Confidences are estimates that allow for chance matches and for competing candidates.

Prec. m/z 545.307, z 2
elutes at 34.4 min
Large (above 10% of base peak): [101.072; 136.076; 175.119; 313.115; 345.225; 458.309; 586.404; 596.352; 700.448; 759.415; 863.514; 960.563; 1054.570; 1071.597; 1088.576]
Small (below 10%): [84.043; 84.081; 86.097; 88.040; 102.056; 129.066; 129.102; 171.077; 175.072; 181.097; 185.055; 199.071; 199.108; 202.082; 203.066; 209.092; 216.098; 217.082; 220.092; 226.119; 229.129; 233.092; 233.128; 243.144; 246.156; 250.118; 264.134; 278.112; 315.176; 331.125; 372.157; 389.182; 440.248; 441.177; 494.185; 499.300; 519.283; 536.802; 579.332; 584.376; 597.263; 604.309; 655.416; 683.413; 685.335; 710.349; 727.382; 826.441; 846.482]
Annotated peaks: y1 (175.119), y2 (246.156), y3 (345.225), y4 (458.309), y5 (586.404), y6 (700.448), y7 (863.514), y8 (960.563), y2-NH3 (229.129), y7-NH3 (846.482), b2-H2O (209.092), b3-H2O (372.157), b6-H2O (727.382), b7-H2O (826.441), a1 (102.056), a2 (199.108), Imm-K-NH3 (84.081), Imm-L/I (86.097), Imm-Y (136.076)
Putative peptide: EPYNKIVAR
Certainty: secure, 99%
Other contenders: none in contention
Cleavages seen: 8 of 8 | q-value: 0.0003 | Species: Homo sapiens
Another precursor seems to contribute: DSQYPPVQR [z=2] - b2 (203.066), b3 (331.125), y4 (499.300), y5 (596.352), y6 (759.415)

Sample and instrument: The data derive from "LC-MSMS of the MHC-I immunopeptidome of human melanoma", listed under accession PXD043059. The sample was sourced from Homo sapiens. The study maps the MHC class I immunopeptidome of human melanoma to identify tumor antigens for immunotherapy. HLA class I-bound peptides were immunopurified and sequenced by LC-MS/MS, and the peptides were identified against sample-specific databases built from RNA-sequencing. The deposited runs come from several melanoma samples (cell lines or tumor tissues), each injected once or twice, with no treatment groups. There was no protease digestion in this experiment. The instrument in this experiment was orbitrap.